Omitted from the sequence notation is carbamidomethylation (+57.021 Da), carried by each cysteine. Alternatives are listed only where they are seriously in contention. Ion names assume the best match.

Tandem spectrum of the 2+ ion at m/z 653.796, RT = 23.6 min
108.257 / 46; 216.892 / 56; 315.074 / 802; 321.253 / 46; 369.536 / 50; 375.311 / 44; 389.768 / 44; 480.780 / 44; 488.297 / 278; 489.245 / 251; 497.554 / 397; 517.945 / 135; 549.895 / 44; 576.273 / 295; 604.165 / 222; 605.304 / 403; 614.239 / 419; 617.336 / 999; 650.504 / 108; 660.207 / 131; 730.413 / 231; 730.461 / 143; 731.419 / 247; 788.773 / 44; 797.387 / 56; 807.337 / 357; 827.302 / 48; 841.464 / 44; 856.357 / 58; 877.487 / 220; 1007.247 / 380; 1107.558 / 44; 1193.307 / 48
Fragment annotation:
y4: 488.297
y5 +E: 617.336
y6 +I: 730.413
y7 +F: 877.487
b2 +Y(ph)A: 315.074
What it could be:
1. Y(ph)ADFIEANRK (confidence 0.99)
Modifications: phosphorylation on Y1 | Chemical formula: C55H84N15O20P | Share of listed intensity explained: 38% | Bond coverage: 5 of 9 | Observed mass: 1305.577 Da | Residues the ladder does not order: Y1-A2, A7-K10

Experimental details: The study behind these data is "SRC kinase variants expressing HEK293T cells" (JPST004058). Material from Homo sapiens was analysed. Enzyme used for proteolysis: trypsin.